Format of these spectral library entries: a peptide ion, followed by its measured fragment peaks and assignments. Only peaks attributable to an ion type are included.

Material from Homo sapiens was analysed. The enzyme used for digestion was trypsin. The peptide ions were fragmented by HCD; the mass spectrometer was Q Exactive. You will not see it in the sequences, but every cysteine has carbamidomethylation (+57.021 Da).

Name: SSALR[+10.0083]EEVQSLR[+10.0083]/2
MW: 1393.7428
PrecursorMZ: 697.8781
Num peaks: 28
101.071 183 immonium Q
102.055 141 immonium E
147.077 124 a(2)
157.061 155 b(2)-H2O
173.129 143 int(SL-CO)
175.071 117 b(2)
185.127 999 y(1)
201.123 218 int(SL)
228.097 400 b(3)-H2O
246.108 241 b(3)
298.211 98 y(2)
385.245 126 y(3)
513.302 140 y(4)
525.302 95 b(5)
612.372 285 y(5)
688.872 464 precursor-H2O 2+
741.408 199 y(6)
783.384 244 b(7)
852.438 136 y(7)-H2O
870.453 406 y(7)
882.450 223 b(8)
1010.508 146 b(9)
1018.548 273 y(8)-H2O
1069.548 93 a(10)
1079.533 205 b(10)-H2O
1097.548 181 b(10)
1131.617 115 y(9)-H2O
1210.615 136 b(11)
Match confidence: near certain

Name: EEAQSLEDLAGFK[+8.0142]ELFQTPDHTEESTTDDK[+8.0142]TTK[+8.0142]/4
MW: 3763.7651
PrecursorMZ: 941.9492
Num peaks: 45
101.071 490 immonium Q
102.055 396 a(1)
110.071 338 immonium H
120.081 470 immonium F
129.066 189 int(AG)
137.116 779 y(1)-H2O
155.127 189 y(1)
173.128 305 int(SL-CO)
200.103 999 int(AQ)
201.124 308 int(SL)
213.087 396 int(PD)
231.097 971 a(2)
241.081 840 b(2)-H2O
243.133 179 int(LE)
245.077 141 int(ED)
256.174 226 y(2)
259.092 898 b(2)
311.135 138 int(EAQ-H2O)
312.118 824 b(3)-H2O
329.145 465 int(EAQ)
330.131 152 b(3)
357.220 454 y(3)
358.160 138 int(LED)
440.173 227 b(4)-H2O
445.194 212 int(SLED)
493.330 380 y(4)
527.209 307 b(5)-H2O
608.357 309 y(5)
754.853 311 y(13) 2+
860.892 389 y(15) 2+
911.430 178 y(16) 2+
966.935 150 y(17)-NH3 2+
993.484 139 y(26) 3+
994.494 153 y(9)-H2O
1012.515 252 y(9)
1036.501 392 y(27) 3+
1048.965 157 y(18) 2+
1074.187 364 y(28) 3+
1103.194 462 y(29) 3+
1169.567 156 y(31) 3+
1170.556 245 b(31) 3+
1270.590 182 y(11)
1340.150 206 y(23) 2+
1371.633 200 y(12)
1375.668 179 y(24) 2+
Match confidence: near certain